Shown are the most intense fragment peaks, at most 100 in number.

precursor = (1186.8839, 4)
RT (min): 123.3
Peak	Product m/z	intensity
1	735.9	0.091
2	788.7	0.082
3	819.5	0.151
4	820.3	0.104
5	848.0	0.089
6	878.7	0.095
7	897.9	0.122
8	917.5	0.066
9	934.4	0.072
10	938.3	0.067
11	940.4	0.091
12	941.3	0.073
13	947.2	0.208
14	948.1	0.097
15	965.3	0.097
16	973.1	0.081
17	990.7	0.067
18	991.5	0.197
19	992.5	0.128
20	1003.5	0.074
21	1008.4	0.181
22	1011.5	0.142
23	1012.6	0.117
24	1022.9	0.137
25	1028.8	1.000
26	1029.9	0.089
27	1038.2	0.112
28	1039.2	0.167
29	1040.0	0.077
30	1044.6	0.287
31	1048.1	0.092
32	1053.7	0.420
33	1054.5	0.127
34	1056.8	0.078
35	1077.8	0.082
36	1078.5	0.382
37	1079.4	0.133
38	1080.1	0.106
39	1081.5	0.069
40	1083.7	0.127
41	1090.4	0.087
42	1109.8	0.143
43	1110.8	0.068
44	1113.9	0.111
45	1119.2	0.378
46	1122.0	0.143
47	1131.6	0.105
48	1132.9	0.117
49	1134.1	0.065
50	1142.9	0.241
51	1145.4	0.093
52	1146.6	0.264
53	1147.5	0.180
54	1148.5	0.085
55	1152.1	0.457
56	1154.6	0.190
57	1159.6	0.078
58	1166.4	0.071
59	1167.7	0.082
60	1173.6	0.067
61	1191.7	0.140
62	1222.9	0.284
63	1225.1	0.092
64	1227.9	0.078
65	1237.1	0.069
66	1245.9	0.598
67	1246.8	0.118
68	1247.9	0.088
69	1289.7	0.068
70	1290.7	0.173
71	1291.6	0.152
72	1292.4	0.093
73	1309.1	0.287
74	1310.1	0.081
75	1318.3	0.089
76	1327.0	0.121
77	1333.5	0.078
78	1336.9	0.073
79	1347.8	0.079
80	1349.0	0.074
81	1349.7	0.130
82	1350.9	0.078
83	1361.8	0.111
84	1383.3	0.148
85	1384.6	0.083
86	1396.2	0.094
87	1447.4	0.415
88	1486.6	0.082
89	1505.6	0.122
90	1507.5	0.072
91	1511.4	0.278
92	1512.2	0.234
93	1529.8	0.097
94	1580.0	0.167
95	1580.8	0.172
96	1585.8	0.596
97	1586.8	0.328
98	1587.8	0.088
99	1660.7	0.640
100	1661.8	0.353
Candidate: [+229.1629]-GPIWQEAPQLPVDPHRDTILSAIEQHPVVVISGDTGC[+125.0477]GK[+229.1629] isolated at M+1 (prob. 0.80)
Measured neutral mass: 4743.506 Da (M+1 peak)
Peak assignments:
y5 819.5
y6-NH3 917.5
y6 934.4
b6 940.4
y7 991.5
y7 isotope 992.5
b7 1011.5
y26+++ 1028.8
b26+++ 1053.7
y8 1078.5
y8 isotope 1079.4
b17++ 1083.7
b28+++ 1119.2
b29+++ 1152.1
y9 1191.7
y22++ 1289.7
y10 or b21++ 1290.7
b10 1349.7
b24++ 1447.4
b25++ 1511.4
b26++ 1580.0
y13 1585.8
y13 isotope 1586.8
b13 1660.7
b13 isotope 1661.8

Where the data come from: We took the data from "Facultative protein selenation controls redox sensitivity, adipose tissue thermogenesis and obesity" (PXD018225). The material is from Mus musculus. The digesting enzyme was trypsin. MS/MS on LTQ Orbitrap Velos, fragmentation by CID. Fragment tolerance: 0.5 m/z.